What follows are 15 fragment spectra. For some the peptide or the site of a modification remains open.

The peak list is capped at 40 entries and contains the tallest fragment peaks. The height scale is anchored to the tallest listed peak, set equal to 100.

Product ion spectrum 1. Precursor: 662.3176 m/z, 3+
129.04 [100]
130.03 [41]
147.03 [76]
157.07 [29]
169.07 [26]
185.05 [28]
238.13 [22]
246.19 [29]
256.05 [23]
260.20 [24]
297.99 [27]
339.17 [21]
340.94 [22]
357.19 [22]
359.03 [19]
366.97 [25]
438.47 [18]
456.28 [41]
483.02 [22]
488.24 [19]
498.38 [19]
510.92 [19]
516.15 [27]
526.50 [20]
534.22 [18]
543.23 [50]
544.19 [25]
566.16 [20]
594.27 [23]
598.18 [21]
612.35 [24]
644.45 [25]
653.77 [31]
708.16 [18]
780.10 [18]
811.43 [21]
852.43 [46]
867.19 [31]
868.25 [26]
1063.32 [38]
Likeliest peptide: SPATVKS[Phospho]PVEAKS[Phospho]PAEVK, probability 0.75; else S[Phospho]PATVKSPVEAKS[Phospho]PAEVK, probability 0.10; else SPAT[Phospho]VKSPVEAKS[Phospho]PAEVK, probability 0.10
These differ only in where the modification sits.
Explained peaks, taking the likeliest candidate:
147.03  y1
246.19  y2
543.23  y5
185.05  b2
256.05  b3
456.28  b5
129.04  y1-H2O
612.35  y6-H3PO4
811.43  y8-H3PO4
852.43  y16-H3PO4++
238.13  b3-H2O
339.17  b4-H2O
157.07  a2
357.19  b4 or y3-H2O

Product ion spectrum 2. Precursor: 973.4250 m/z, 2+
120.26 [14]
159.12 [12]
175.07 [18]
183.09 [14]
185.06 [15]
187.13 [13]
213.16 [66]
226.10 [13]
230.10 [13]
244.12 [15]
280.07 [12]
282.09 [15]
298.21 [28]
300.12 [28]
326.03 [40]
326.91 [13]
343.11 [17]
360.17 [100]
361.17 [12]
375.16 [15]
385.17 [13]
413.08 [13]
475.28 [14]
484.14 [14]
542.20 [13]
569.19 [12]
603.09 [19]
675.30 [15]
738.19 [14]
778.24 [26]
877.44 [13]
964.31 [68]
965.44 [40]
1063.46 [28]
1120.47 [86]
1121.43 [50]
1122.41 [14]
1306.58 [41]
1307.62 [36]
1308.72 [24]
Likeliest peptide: FS[Phospho]PDLWGVSVCTVDGQR, probability 0.99
Share of listed intensity explained: 47%
Explained peaks:
175.07  y1
360.17  y3
475.28  y4
675.30  y6
778.24  y7
877.44  y8
1063.46  y10
1120.47  y11
1306.58  y12
343.11  y3-NH3
542.20  b5-H3PO4
159.12  immonium W
361.17  y3 M+1
1121.43  y11 M+1
1307.62  y12 M+1

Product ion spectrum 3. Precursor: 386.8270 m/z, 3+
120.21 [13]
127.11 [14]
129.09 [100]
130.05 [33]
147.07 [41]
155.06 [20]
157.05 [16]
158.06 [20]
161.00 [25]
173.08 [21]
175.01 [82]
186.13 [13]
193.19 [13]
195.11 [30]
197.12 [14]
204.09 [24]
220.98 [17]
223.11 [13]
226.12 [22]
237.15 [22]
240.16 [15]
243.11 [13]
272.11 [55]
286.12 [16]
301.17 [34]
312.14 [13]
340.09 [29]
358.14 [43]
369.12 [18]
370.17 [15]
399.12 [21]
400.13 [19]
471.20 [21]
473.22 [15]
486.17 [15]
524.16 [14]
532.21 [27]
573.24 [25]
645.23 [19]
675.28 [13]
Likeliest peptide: unknown

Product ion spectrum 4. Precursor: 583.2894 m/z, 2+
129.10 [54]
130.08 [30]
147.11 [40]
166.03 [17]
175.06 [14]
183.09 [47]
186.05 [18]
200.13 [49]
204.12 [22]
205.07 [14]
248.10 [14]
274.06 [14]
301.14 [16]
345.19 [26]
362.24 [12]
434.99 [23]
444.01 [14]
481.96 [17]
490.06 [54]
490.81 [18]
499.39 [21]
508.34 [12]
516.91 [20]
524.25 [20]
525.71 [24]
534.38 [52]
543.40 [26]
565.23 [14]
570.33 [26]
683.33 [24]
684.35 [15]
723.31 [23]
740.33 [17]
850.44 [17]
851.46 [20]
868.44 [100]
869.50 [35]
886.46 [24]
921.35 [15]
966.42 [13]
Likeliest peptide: no confident match

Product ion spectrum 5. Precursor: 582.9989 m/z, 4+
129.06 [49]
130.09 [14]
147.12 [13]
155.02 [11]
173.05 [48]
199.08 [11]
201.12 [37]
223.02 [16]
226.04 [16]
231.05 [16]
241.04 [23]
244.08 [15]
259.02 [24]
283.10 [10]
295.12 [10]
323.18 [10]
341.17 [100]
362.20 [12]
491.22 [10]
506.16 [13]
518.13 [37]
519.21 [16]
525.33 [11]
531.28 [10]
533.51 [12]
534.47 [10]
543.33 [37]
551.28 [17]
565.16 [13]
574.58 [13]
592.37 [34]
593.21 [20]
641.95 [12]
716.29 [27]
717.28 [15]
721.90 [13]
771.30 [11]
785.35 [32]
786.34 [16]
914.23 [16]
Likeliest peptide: no peptide assigned

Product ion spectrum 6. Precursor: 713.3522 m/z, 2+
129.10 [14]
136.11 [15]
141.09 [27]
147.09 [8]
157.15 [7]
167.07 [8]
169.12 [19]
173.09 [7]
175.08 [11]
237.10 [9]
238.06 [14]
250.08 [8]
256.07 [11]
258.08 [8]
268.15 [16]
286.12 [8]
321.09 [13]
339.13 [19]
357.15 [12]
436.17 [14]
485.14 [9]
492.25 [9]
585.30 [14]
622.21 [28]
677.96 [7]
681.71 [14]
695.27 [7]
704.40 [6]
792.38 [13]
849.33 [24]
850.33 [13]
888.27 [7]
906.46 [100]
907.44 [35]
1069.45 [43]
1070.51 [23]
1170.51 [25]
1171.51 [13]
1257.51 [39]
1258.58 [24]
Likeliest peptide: APSTKASSAPTVT[Phospho]K, probability 0.35; else APSTKASSAPT[Phospho]VTK, probability 0.35; else APSTKAS[Phospho]SAPTVTK, probability 0.15; else APSTKASS[Phospho]APTVTK, probability 0.10
These differ only in where the modification sits.
Explained peaks, taking the likeliest candidate:
147.09  y1
436.17  y8++
1069.45  y10
1170.51  y11
1257.51  y12
677.96  y13++
169.12  b2
256.07  b3
357.15  b4
485.14  b5
129.10  y1-H2O
238.06  b3-H2O
339.13  b4-H2O
141.09  a2
704.40  parent-H2O++
1070.51  y10 M+1
1171.51  y11 M+1
1258.58  y12 M+1

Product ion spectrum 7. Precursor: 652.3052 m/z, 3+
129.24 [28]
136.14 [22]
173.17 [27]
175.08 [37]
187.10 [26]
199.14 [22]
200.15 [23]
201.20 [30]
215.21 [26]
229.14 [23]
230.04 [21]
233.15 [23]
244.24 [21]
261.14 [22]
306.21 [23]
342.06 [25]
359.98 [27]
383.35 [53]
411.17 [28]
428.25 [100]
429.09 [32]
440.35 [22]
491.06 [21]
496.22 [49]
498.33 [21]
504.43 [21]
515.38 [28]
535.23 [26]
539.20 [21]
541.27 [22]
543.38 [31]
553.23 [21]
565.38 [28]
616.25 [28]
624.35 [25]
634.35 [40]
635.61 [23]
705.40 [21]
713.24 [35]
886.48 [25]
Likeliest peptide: unidentified

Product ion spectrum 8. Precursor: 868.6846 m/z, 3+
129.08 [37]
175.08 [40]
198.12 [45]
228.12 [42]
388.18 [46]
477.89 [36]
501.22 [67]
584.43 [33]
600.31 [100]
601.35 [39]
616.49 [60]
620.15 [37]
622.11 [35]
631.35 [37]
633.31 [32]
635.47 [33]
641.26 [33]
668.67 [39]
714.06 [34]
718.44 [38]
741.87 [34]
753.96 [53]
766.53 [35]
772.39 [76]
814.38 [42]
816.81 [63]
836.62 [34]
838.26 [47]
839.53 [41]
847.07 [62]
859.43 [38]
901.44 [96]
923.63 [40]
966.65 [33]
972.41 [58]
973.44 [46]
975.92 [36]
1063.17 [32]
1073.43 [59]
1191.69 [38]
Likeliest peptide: S[Phospho]ASTES[Phospho]GFHNHTDTAEGDVLAAAR, probability 0.55; else SAS[Phospho]TES[Phospho]GFHNHTDTAEGDVLAAAR, probability 0.25; else S[Phospho]AST[Phospho]ESGFHNHTDTAEGDVLAAAR, probability 0.05
These differ only in where the modification sits.
Explained peaks, taking the likeliest candidate:
175.08  y1
388.18  y4
501.22  y5
600.31  y6
772.39  y8
901.44  y9
972.41  y10
1073.43  y11
714.06  y14++
839.53  y16++
766.53  b13++
816.81  b14++
228.12  y2-H2O or b3-H3PO4
601.35  y6 M+1
973.44  y10 M+1

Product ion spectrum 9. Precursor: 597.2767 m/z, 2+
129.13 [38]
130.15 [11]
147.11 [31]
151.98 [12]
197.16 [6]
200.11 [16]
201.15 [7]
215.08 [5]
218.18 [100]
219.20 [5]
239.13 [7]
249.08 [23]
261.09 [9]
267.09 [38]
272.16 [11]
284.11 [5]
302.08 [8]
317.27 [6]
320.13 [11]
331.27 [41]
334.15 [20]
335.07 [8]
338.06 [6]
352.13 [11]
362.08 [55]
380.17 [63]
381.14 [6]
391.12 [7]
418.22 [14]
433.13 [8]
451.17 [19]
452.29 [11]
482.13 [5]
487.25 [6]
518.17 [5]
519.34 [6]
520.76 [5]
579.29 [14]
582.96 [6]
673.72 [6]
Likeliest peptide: no reliable match

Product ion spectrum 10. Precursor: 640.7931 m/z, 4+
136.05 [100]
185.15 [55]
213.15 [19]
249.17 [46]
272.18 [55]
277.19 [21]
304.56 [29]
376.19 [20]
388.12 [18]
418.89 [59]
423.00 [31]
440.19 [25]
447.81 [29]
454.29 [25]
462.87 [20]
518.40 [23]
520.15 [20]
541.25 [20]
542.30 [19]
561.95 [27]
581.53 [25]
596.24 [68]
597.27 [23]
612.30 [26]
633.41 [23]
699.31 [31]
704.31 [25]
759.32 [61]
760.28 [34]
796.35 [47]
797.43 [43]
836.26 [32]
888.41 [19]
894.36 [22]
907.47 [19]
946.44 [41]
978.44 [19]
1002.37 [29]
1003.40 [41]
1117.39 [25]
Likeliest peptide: REHANIDAQSGSQASNPSATVS[Phospho]PR, probability 0.98
Share of listed intensity explained: 46%
Explained peaks:
272.18  y2
894.36  y8
447.81  y8++
759.32  y22+++
304.56  b5++
836.26  b7
418.89  b7++
907.47  b8
454.29  b8++
561.95  b10++
440.19  y4-H3PO4
520.15  y4-H2O
541.25  y5-H3PO4
612.30  y6-H3PO4
699.31  y7-H3PO4
704.31  b6-NH3
423.00  b3 or b12+++
518.40  b9++ or b15+++
796.35  y8-H3PO4 or b23+++

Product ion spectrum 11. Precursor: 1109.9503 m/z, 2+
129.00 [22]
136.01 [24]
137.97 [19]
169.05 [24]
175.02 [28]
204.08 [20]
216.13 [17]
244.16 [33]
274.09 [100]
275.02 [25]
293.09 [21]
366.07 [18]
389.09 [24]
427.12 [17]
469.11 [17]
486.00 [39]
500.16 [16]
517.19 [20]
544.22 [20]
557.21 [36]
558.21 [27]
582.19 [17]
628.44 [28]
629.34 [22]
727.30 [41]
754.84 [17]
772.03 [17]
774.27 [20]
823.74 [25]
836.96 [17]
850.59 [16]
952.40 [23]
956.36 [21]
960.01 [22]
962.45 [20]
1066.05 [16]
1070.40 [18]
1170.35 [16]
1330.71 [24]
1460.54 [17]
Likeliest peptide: DQSGEYECS[Phospho]ALNDVAAPDVR, probability 0.50; else DQSGEY[Phospho]ECSALNDVAAPDVR, probability 0.40
These differ only in where the modification sits.
Explained peaks, taking the likeliest candidate:
175.02  y1
274.09  y2
389.09  y3
486.00  y4
557.21  y5
628.44  y6
727.30  y7
956.36  y9
244.16  b2
517.19  b5
469.11  y4-NH3
500.16  b5-NH3
216.13  a2
136.01  immonium Y

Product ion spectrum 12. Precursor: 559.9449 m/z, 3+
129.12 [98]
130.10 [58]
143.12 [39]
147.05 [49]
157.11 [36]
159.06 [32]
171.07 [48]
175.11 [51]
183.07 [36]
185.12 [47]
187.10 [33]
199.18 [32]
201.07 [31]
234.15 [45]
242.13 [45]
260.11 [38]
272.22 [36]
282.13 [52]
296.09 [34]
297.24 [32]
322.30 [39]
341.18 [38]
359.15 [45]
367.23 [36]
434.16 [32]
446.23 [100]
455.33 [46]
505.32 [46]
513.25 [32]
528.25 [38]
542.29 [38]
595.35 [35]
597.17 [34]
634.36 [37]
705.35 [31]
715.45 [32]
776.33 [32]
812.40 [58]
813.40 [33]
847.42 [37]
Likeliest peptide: S[Phospho]TQLLHAAAAEASLSK, probability 0.60; else ST[Phospho]QLLHAAAAEASLSK, probability 0.40
These differ only in where the modification sits.
Explained peaks, taking the likeliest candidate:
147.05  y1
234.15  y2
434.16  y4
505.32  y5
634.36  y6
705.35  y7
776.33  y8
847.42  y9
528.25  y11++
129.12  y1-H2O
171.07  b2-H3PO4
367.23  b7-H3PO4++

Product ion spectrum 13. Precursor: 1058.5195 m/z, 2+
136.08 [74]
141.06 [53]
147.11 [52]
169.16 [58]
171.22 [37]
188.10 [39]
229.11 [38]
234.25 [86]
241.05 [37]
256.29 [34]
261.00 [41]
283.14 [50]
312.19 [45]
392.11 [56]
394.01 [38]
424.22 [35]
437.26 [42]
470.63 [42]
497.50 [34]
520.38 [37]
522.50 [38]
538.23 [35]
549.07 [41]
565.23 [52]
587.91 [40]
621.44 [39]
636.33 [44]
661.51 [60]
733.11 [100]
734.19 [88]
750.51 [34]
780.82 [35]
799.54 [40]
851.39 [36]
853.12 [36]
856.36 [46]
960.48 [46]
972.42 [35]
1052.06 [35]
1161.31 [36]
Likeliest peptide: no confident match

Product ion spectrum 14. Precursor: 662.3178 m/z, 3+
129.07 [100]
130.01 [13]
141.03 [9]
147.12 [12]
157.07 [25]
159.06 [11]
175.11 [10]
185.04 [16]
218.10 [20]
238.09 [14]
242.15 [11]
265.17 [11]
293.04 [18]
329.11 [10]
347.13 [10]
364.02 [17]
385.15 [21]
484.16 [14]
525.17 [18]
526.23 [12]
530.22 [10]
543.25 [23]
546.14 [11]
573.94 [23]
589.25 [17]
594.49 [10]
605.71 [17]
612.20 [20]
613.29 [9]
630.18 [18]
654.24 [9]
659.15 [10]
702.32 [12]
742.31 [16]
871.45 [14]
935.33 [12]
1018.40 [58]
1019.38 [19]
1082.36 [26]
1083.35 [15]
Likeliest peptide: SPAEVKS[Phospho]PAT[Phospho]VKSPVEAK, probability 0.60; else SPAEVKS[Phospho]PATVKS[Phospho]PVEAK, probability 0.25; else SPAEVKSPAT[Phospho]VKS[Phospho]PVEAK, probability 0.10
These differ only in where the modification sits.
Explained peaks, taking the likeliest candidate:
147.12  y1
218.10  y2
347.13  y3
543.25  y5
185.04  b2
385.15  b4
484.16  b5
612.20  b6
129.07  y1-H2O
329.11  y3-H2O
525.17  y5-H2O
702.32  y13-H3PO4++
742.31  y13-H2O++
238.09  b3-H2O
157.07  a2
605.71  b11-NH3++ or b11-H2O++

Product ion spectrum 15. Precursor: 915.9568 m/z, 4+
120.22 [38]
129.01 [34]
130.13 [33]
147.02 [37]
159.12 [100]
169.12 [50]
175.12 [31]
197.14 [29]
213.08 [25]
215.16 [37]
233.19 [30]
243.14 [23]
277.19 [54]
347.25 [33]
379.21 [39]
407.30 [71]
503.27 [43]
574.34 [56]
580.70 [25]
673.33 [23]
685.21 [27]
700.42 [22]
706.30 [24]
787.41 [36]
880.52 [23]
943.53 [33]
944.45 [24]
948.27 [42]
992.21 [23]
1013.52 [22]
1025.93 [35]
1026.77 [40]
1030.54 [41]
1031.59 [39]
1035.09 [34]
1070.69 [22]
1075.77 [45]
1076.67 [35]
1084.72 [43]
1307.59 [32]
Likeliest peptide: unidentified

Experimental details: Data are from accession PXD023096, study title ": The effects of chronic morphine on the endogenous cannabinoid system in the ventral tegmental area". Organism of origin: Rattus norvegicus. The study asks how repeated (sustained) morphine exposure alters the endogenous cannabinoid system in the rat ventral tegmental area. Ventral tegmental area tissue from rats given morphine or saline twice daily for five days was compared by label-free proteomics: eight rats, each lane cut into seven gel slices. Ventral tegmental area tissue was lysed in RIPA buffer; 100 µg protein was run on SDS-PAGE, each lane cut into 7 slices, in-gel trypsin digested and C18 desalted. NanoLC-ESI-MS/MS in positive mode on an Orbitrap Fusion Lumos; label-free quantification in Progenesis QI. The spectra were recorded on Orbitrap Fusion Lumos. MS2 resolution: low (0.5 m/z tolerance).